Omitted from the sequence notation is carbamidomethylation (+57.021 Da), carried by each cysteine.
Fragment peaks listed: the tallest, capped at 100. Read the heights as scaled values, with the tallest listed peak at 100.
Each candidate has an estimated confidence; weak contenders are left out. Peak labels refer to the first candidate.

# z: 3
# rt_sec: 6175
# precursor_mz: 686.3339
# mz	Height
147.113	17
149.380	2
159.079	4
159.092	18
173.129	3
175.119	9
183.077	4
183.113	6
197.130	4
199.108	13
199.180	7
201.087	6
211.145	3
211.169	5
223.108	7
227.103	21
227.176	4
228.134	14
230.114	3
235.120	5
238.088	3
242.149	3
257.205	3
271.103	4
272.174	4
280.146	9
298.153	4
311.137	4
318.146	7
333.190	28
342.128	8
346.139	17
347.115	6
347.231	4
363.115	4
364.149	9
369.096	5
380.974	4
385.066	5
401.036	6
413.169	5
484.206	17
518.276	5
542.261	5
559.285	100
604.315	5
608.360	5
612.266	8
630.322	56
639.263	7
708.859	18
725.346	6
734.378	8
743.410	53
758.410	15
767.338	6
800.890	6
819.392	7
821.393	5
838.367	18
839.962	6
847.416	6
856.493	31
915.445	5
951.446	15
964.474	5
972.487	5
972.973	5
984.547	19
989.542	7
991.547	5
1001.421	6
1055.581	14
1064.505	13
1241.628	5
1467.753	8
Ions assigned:
175.119 y1
183.077 b2-H2O
199.108 internal PE-CO
199.180 internal LL-CO
201.087 b2
223.108 y4-NH3++
227.103 internal PE
227.176 internal LL
242.149 internal GAL
280.146 y5++
333.190 y3
342.128 internal PED
346.139 b3-H2O
364.149 b3
413.169 internal PEDA
484.206 internal PEDAA
542.261 y5-NH3
559.285 y5
630.322 y6
639.263 internal PEPEDA
734.378 y15++
743.410 y7
847.416 y17++
856.493 y8
972.487 y19++
984.547 y10
1055.581 y11
1241.628 y13
1467.753 y15
Putative peptide: [+42.0106]-ASYPEPEDAAGALLAPETGR (prob. 99%)
Elemental formula: C89H137N23O33
Precursor error: +2.4 ppm
Backbone bonds with an ion: 13 of 19
Residues whose order the peaks leave open: P4-E5, P6-E7, D8-A9, G11-A12, P16-E17, T18-G19

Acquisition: Taxon: Homo sapiens. Sample conditions: method: label-free. Peptide fragmentation: HCD.